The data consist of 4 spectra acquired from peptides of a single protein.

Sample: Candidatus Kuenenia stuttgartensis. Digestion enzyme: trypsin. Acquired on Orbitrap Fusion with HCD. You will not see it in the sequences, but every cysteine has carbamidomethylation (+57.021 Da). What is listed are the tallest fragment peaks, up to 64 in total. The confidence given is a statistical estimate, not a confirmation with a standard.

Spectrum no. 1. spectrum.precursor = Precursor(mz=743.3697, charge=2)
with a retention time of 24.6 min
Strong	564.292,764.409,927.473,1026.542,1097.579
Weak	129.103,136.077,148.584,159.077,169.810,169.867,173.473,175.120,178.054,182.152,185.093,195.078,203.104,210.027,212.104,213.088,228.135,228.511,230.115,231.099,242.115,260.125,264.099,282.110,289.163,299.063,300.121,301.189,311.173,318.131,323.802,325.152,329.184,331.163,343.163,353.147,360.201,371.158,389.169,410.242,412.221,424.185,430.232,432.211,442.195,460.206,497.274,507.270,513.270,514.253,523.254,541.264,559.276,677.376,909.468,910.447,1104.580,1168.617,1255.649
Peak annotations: 175.120 [y1 +R]; 289.163 [y2 +N]; 360.201 [y3 +A]; 507.270 [y4 +F]; 564.292 [y5 +G]; 677.376 [y6 +L]; 764.409 [y7 +S]; 927.473 [y8 +Y]; 1026.542 [y9 +V]; 1097.579 [y10 +A]; 1168.617 [y11 +A]; 1255.649 [y12 +S]; 231.099 [b2 +ET]; 318.131 [b3 +S]; 389.169 [b4 +A]; 460.206 [b5 +A]; 559.276 [b6 +V]; 909.468 [y8-H2O]; 910.447 [y8-NH3]; 213.088 [b2-H2O]; 300.121 [b3-H2O]; 371.158 [b4-H2O]; 442.195 [b5-H2O]; 541.264 [b6-H2O]; 203.104 [a2]; 432.211 [a5]; 159.077 [internal SA]; 212.104 [internal SAA-H2O]; 230.115 [internal SAA]; 242.115 [internal TSA-H2O]; 260.125 [internal TSA]; 329.184 [internal SAAV]; 331.163 [internal TSAA]; 136.077 [imm Y]
Proposed sequence: ETSAAVYSLGFANR (99%)

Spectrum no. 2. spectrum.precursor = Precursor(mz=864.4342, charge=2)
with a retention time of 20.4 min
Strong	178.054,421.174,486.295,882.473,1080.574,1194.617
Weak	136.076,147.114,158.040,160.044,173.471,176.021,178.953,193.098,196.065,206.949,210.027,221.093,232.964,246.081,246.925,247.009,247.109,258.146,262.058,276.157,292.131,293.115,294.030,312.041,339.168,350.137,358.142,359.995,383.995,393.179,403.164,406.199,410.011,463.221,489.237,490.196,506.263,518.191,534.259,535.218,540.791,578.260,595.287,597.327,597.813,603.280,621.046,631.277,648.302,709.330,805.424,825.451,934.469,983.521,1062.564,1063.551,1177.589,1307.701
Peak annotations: 147.114 [y1 +K]; 276.157 [y2 +E]; 486.295 [y4 +PI]; 825.451 [y7 +PNQ]; 882.473 [y8 +G]; 983.521 [y9 +T]; 1080.574 [y10 +P]; 540.791 [y10(2+)]; 1194.617 [y11 +N]; 597.813 [y11(2+)]; 1307.701 [y12 +I]; 292.131 [b3 +AGY]; 421.174 [b4 +E]; 534.259 [b5 +I]; 648.302 [b6 +N]; 258.146 [y2-H2O]; 597.327 [y5-NH3]; 1062.564 [y10-H2O]; 1063.551 [y10-NH3]; 1177.589 [y11-NH3]; 403.164 [b4-H2O]; 631.277 [b6-NH3]; 393.179 [a4]; 506.263 [a5]; 193.098 [internal GY-CO]; 221.093 [internal GY]; 293.115 [internal YE]; 350.137 [internal GYE]; 406.199 [internal YEI]; 463.221 [internal GYEI]; 595.287 [internal PTGPNQ]; 136.076 [imm Y]
Proposed sequence: AGYEINPTGPNQPIEK (99%)

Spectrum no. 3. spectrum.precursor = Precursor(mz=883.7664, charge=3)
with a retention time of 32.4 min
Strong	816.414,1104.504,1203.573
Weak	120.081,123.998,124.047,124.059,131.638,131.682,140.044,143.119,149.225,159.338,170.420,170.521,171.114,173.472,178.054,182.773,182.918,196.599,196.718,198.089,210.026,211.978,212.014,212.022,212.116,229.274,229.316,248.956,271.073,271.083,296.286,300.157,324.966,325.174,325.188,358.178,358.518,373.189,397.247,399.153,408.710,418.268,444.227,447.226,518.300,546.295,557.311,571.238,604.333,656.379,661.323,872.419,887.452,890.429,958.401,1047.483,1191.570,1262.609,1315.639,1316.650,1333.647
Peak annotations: 418.268 [y4]; 604.333 [y6 +AD]; 816.414 [y8 +PD]; 408.710 [y8(2+)]; 887.452 [y9 +A]; 444.227 [y9(2+)]; 1047.483 [y10 +C]; 1104.504 [y11 +G]; 1203.573 [y12 +V]; 1316.650 [y13 +I]; 171.114 [b2 +GI]; 300.157 [b3 +E]; 447.226 [b4 +F]; 546.295 [b5 +V]; 661.323 [b6 +D]; 890.429 [b9 +GTA]; 1191.570 [b12 +PGF]; 1262.609 [b13 +A]; 1333.647 [b14 +A]; 872.419 [b9-H2O]; 1315.639 [b14-H2O]; 143.119 [a2]; 518.300 [a5]; 373.189 [internal APGF]; 399.153 [internal PDAD]; 557.311 [internal PGFAAI]; 571.238 [internal PDADTA]; 120.081 [imm F]
Proposed sequence: GIEFVDGTAPGFAAIVGCAPDADTAVK (99%)

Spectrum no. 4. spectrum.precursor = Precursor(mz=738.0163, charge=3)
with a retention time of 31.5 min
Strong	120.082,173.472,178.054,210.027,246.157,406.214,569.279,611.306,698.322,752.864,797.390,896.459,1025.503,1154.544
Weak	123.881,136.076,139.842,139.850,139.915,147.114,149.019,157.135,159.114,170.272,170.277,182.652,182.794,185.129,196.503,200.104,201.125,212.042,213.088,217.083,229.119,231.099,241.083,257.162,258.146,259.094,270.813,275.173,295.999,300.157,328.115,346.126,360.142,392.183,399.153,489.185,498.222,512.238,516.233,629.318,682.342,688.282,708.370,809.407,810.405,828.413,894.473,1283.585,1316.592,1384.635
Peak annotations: 147.114 [y1 +K]; 275.173 [y2 +Q]; 406.214 [y3 +M]; 569.279 [y4 +Y]; 698.322 [y5 +E]; 797.390 [y6 +V]; 896.459 [y7 +V]; 1025.503 [y8 +E]; 1154.544 [y9 +E]; 1283.585 [y10 +E]; 1384.635 [y11 +T]; 185.129 [b2 +IA]; 300.157 [b3 +D]; 629.318 [b6 +ETV]; 828.413 [b8 +AQ]; 1316.592 [b12]; 257.162 [y2-H2O]; 258.146 [y2-NH3]; 512.238 [b5-H2O]; 611.306 [b6-H2O]; 682.342 [b7-H2O]; 810.405 [b8-H2O]; 157.135 [a2]; 200.104 [internal AQ]; 201.125 [internal TV]; 213.088 [internal ET-H2O]; 229.119 [internal EV]; 231.099 [internal ET]; 241.083 [internal EE-H2O]; 259.094 [internal EE]; 328.115 [internal DET-H2O]; 346.126 [internal DET]; 360.142 [internal TEE]; 392.183 [internal VEY]; 489.185 [internal TEEE]; 136.076 [imm Y]
Proposed sequence: IADETVAQTEEEVVEYMQK (99%)

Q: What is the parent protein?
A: CO-methylating acetyl-CoA synthase (acsB, Q1PYY9, Kuenenia stuttgartiensis).

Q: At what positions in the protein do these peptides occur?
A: GIEFVDGTAPGFAAIVGCAPDADTAVK (133-159), ETSAAVYSLGFANR (205-218), AGYEINPTGPNQPIEK (537-552), IADETVAQTEEEVVEYMQK (697-715).

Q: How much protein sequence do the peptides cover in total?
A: The coverage comes to 76 of 727 residues, or 10%.